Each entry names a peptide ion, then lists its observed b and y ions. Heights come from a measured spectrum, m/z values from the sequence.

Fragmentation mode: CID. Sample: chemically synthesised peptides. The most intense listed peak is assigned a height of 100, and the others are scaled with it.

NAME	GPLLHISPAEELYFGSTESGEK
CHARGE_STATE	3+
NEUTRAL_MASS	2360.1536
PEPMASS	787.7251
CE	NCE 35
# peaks
* 276.155,2 <y2>
* 333.177,6 <y3>
* 420.209,13 <y4>
* 471.214,5 <y9++>
* 508.282,3 <b10++>
* 549.251,11 <y5>
* 552.746,9 <y10++>
* 572.803,12 <b11++>
* 609.288,2 <y11++>
* 629.346,33 <b12++>
* 631.393,5 <b6>
* 650.299,17 <y6>
* 673.809,3 <y12++>
* 710.877,100 <b13++>
* 718.425,8 <b7>
* 737.331,25 <y7>
* 738.330,9 <y13++>
* 773.849,6 <y14++>
* 794.353,29 <y8>
* 812.922,38 <b15++>
* 815.477,1 <b8>
* 822.375,3 <y15++>
* 856.438,17 <b16++>
* 865.891,4 <y16++>
* 886.515,3 <b9>
* 906.962,19 <b17++>
* 922.433,2 <y17++>
* 941.421,62 <y9>
* 971.483,24 <b18++>
* 1015.557,30 <b10>
* 1043.510,5 <b20++>
* 1104.484,31 <y10>
* 1108.031,40 <b21++>
* 1144.600,7 <b11>
* 1217.568,2 <y11>
* 1257.684,9 <b12>
* 1420.747,2 <b13>
$$$$

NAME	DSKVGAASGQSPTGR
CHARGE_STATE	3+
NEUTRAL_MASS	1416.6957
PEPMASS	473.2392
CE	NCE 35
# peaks
* 175.119,2 <y1>
* 203.066,2 <b2>
* 215.618,16 <b4++>
* 232.140,2 <y2>
* 259.140,12 <y5++>
* 315.166,3 <b7++>
* 323.169,7 <y6++>
* 331.161,4 <b3>
* 333.188,5 <y3>
* 351.680,5 <y7++>
* 358.682,7 <b8++>
* 387.193,11 <b9++>
* 395.196,11 <y8++>
* 430.230,100 <b4>
* 451.222,49 <b10++>
* 466.233,2 <y10++>
* 487.251,2 <b5>
* 494.738,42 <b11++>
* 517.273,48 <y5>
* 544.278,7 <y12++>
* 558.288,7 <b6>
* 593.789,2 <b13++>
* 608.326,5 <y13++>
* 622.299,1 <b14++>
* 629.325,16 <b7>
* 645.331,11 <y6>
* 702.353,4 <y7>
* 716.357,11 <b8>
* 773.379,8 <b9>
* 789.385,1 <y8>
* 860.422,2 <y9>
* 901.437,8 <b10>
* 988.469,4 <b11>
$$$$

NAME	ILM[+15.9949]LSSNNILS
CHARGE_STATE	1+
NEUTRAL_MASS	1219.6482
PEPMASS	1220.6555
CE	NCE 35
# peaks
* 487.295,1 <b4>
* 574.327,2 <b5>
* 647.336,1 <y6>
* 734.368,2 <y7>
* 775.402,4 <b7>
* 847.452,3 <y8>
* 889.445,15 <b8>
* 994.487,5 <y9>
* 1002.529,100 <b9>
* 1115.613,78 <b10>
$$$$

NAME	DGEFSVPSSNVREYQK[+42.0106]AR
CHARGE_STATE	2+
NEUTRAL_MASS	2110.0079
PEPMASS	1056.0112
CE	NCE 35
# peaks
* 707.383,3 <y5>
* 738.881,4 <y12++>
* 788.416,2 <y13++>
* 831.932,2 <y14++>
* 836.426,1 <y6>
* 905.466,18 <y15++>
* 906.384,3 <b9>
* 969.987,1 <y16++>
* 992.527,21 <y7>
* 998.498,100 <y17++>
* 1020.427,1 <b10>
* 1275.596,1 <b12>
* 1404.639,1 <b13>
* 1936.904,1 <b17>
$$$$

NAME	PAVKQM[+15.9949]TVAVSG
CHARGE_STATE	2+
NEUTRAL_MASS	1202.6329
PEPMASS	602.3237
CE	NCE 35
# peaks
* 262.140,4 <y3>
* 268.166,5 <b3>
* 333.177,3 <y4>
* 386.705,1 <b7++>
* 396.261,3 <b4>
* 432.245,2 <y5>
* 436.239,7 <b8++>
* 468.745,1 <y9++>
* 471.758,47 <b9++>
* 518.279,2 <y10++>
* 521.292,100 <b10++>
* 524.319,5 <b5>
* 533.293,8 <y6>
* 553.797,1 <y11++>
* 564.808,35 <b11++>
* 671.354,6 <b6>
* 772.402,4 <b7>
* 808.387,3 <y8>
* 871.471,23 <b8>
* 936.482,3 <y9>
* 942.508,18 <b9>
* 1035.550,3 <y10>
* 1041.576,5 <b10>
$$$$

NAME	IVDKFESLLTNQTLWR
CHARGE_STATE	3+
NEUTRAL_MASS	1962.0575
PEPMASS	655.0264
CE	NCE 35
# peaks
* 213.160,6 <b2>
* 328.187,3 <b3>
* 361.198,86 <y2>
* 409.219,14 <y6++>
* 456.282,9 <b4>
* 459.743,37 <y7++>
* 466.758,23 <b8++>
* 474.282,51 <y3>
* 516.285,34 <y8++>
* 523.300,57 <b9++>
* 572.827,14 <y9++>
* 573.824,51 <b10++>
* 575.330,89 <y4>
* 603.350,9 <b5>
* 616.343,11 <y10++>
* 630.845,23 <b11++>
* 680.865,3 <y11++>
* 694.875,80 <b12++>
* 703.389,40 <y5>
* 732.393,20 <b6>
* 745.398,66 <b13++>
* 801.940,100 <b14++>
* 817.432,51 <y6>
* 818.446,26 <y13++>
* 819.425,17 <b7>
* 875.960,37 <y14++>
* 894.980,46 <b15++>
* 918.479,60 <y7>
* 925.494,6 <y15++>
* 932.509,60 <b8>
* 1031.563,9 <y8>
* 1045.593,37 <b9>
* 1146.641,11 <b10>
$$$$

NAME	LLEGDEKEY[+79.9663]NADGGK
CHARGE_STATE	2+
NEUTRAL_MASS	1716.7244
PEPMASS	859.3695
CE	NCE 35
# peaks
* 261.156,35 <y3>
* 356.218,3 <b3>
* 376.183,15 <y4>
* 413.239,4 <b4>
* 447.220,13 <y5>
* 528.266,17 <b5>
* 531.219,6 <y9++>
* 561.263,21 <y6>
* 595.740,19 <y10++>
* 636.263,2 <b10++>
* 653.253,9 <y11++>
* 657.309,8 <b6>
* 671.782,2 <b11++>
* 681.764,100 <y12++>
* 729.295,11 <b12++>
* 746.285,22 <y13++>
* 757.806,2 <b13++>
* 785.404,10 <b7>
* 786.317,9 <b14++>
* 802.827,33 <y14++>
* 804.292,38 <y7>
* 914.447,18 <b8>
* 933.335,31 <y8>
* 1061.430,22 <y9>
* 1157.476,12 <b9>
* 1190.473,22 <y10>
* 1271.519,7 <b10>
* 1305.500,4 <y11>
* 1342.556,11 <b11>
* 1362.521,11 <y12>
* 1457.583,55 <b12>
* 1491.563,5 <y13>
* 1514.605,5 <b13>
* 1571.626,4 <b14>
$$$$

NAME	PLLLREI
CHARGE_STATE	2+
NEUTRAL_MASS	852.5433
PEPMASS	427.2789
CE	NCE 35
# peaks
* 211.144,30 <b2>
* 324.228,11 <b3>
* 361.732,9 <b6++>
* 417.246,8 <y3>
* 530.330,31 <y4>
* 593.413,2 <b5>
* 643.414,100 <y5>
* 722.456,2 <b6>
* 756.498,15 <y6>
$$$$

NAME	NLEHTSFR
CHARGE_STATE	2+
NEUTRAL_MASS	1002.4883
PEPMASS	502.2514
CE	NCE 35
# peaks
* 175.119,2 <y1>
* 228.134,13 <b2>
* 322.187,4 <y2>
* 324.167,8 <y5++>
* 357.177,11 <b3>
* 388.688,16 <y6++>
* 409.219,10 <y3>
* 445.230,11 <y7++>
* 494.236,100 <b4>
* 510.267,17 <y4>
* 595.283,4 <b5>
* 647.326,45 <y5>
* 776.369,46 <y6>
* 829.384,2 <b7>
$$$$

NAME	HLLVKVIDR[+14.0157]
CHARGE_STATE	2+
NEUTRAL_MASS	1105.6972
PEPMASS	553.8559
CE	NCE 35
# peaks
* 189.135,14 <y1>
* 251.150,46 <b2>
* 304.162,4 <y2>
* 322.708,2 <y5++>
* 345.737,25 <b6++>
* 364.234,13 <b3>
* 372.242,3 <y6++>
* 402.279,3 <b7++>
* 417.246,6 <y3>
* 428.784,4 <y7++>
* 459.792,1 <b8++>
* 463.303,23 <b4>
* 485.326,29 <y8++>
* 516.314,21 <y4>
* 591.398,4 <b5>
* 644.409,34 <y5>
* 690.466,3 <b6>
* 743.477,42 <y6>
* 803.550,3 <b7>
* 856.561,100 <y7>
* 918.577,23 <b8>
* 969.646,7 <y8>
$$$$